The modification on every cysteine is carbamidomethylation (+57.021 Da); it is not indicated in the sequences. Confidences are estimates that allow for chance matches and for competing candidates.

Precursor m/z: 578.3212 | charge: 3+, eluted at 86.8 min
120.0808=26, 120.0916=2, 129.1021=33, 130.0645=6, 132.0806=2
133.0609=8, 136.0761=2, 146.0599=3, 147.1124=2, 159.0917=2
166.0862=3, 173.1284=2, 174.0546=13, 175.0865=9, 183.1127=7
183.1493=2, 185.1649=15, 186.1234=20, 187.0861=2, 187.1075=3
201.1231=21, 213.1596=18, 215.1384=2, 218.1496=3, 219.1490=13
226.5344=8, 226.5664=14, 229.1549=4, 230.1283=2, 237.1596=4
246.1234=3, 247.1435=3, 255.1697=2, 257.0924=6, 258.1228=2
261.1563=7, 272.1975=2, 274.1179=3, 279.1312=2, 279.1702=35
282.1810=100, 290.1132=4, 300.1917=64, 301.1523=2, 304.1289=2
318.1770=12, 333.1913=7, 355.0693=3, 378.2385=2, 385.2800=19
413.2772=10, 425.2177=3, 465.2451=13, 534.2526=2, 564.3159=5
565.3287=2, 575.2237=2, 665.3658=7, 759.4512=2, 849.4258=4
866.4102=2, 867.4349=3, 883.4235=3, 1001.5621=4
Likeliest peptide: FVEDLKNQLDSLLAK
Confidence in the match: high
Mods: none | Chemical formula: C78H129N19O25 | Theoretical neutral mass: 1731.9407 Da | Error: +0.6 ppm | Intensity explained: 18% | Backbone bonds with an ion: 6 of 14 | Protein match: O-antigen ligase family protein (CBS1_09395, A0AAE6CEF7) | Species: Fervidobacterium changbaicum | Neutral mass: 1731.942 Da
Peak identities:
120.0808 imm(F)
129.1021 y1-H2O
147.1124 y1
201.1231 y2-NH3
218.1496 y2
219.1490 a2
247.1435 b2
565.3287 y10++
759.4512 y7
1001.5621 y9

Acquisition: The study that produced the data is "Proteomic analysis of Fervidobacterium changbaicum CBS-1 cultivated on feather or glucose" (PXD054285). The sample was sourced from Fervidobacterium changbaicum. Experimental condition: strain: CBS-1; genome: CP026721. Peptides were generated by digestion with trypsin. Which instrument? Orbitrap Exploris 480.